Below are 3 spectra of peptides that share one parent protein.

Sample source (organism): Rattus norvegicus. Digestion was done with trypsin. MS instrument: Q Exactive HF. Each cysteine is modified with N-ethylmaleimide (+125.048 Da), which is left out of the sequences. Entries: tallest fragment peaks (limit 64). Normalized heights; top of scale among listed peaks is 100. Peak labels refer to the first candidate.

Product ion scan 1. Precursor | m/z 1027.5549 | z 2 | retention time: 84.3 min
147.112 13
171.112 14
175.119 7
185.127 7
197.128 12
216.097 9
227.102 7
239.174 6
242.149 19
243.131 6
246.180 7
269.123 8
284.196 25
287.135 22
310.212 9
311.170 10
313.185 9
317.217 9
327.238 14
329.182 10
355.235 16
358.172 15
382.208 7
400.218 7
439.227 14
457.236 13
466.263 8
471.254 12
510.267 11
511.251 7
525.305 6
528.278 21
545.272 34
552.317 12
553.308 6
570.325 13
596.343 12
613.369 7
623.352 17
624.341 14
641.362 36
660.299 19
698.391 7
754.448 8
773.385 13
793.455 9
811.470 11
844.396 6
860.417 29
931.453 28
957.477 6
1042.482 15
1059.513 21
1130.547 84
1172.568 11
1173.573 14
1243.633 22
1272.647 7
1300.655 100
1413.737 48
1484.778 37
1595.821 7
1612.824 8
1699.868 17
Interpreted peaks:
y1 147.112
y2 246.180
y3 317.217
y4 545.272
y5 660.299
y6 773.385
y7 860.417
y8 931.453
y9 1059.513
y10 1130.547
y11 1243.633
y12 1300.655
y13 1413.737
y14 1484.778
y15 1612.824
y16 1699.868
b2 171.112
b3 284.196
b4 355.235
b6 570.325
b7 641.362
b8 754.448
b9 811.470
y9-NH3 1042.482
b6-H2O 552.317
b7-H2O 623.352
b9-H2O 793.455
a4 327.238
a7 613.369
int(IA) 185.127
int(SQ) 216.097
int(GIA) 242.149
int(ASQ-H2O) 269.123
int(ASQ) 287.135
int(QAL) 313.185
int(GIAS) 329.182
int(ASQA) 358.172
int(IASQ) 400.218
Peptide: IGIASQALGIAQASLDCAVK (confidence 0.99)

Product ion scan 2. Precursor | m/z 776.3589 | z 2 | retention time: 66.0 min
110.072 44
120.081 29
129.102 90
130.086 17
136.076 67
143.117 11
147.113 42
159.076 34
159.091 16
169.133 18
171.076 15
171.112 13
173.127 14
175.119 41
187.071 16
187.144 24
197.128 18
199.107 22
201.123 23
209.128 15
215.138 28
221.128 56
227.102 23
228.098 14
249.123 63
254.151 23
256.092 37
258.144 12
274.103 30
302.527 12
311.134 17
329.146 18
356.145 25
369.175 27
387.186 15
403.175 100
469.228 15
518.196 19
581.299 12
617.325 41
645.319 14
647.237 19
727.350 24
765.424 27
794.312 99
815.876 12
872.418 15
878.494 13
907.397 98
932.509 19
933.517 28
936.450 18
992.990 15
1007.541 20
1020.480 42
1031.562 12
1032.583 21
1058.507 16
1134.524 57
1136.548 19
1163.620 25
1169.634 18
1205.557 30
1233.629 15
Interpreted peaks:
y1 175.119
y2 403.175
y3 518.196
y4 647.237
y5 794.312
y6 907.397
y7 1020.480
y8 1134.524
y9 1205.557
b2 159.076
b7 645.319
b3-H2O 228.098
b4-H2O 329.146
a7 617.325
immonium F 120.081
Peptide: ASSTANLIFEDCR (confidence 0.99)

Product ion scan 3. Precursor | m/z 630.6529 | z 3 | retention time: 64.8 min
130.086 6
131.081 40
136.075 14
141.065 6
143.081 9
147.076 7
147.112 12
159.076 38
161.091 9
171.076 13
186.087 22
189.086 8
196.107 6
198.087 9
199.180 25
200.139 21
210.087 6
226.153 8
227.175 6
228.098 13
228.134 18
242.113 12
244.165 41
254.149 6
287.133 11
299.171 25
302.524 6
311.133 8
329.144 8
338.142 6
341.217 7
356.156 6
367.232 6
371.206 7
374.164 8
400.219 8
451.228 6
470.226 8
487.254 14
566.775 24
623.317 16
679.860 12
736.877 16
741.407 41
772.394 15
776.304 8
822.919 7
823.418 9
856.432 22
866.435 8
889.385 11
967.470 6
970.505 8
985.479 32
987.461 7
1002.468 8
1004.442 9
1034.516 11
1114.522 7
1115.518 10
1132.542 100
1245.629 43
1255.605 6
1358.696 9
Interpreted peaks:
y1 147.112
y2 244.165
y5 741.407
y5^2 371.206
y6 856.432
y7 985.479
y8 1132.542
y8^2 566.775
y9 1245.629
y9^2 623.317
y10 1358.696
y10^2 679.860
y11^2 736.877
y12^2 772.394
y13^2 822.919
y14^2 866.435
b2 159.076
b10 1034.516
y1-NH3 130.086
y2-H2O 226.153
y7-H2O 967.470
y8-H2O 1114.522
y8-NH3 1115.518
b2-H2O 141.065
b3-H2O 228.098
b4-H2O 329.144
a2 131.081
int(ST-CO) 161.091
int(ST-H2O) 171.076
int(AN) 186.087
int(ST) 189.086
int(LI-CO) 199.180
int(NL-CO) 200.139
int(LI) 227.175
int(NL) 228.134
int(TAN) 287.133
int(ANL) 299.171
int(NLI) 341.217
int(STAN) 374.164
int(TANL) 400.219
y13^2 M+1 823.418
Peptide: ASSTANLIFEDCRIPK (confidence 0.99)

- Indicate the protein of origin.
  Short-chain specific acyl-CoA dehydrogenase, mitochondrial (Acads, P15651).

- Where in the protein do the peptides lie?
  ASSTANLIFEDCR (235-247), ASSTANLIFEDCRIPK (235-250), IGIASQALGIAQASLDCAVK (273-292).

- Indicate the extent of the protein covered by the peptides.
  Covered residues: 36/412 (9%).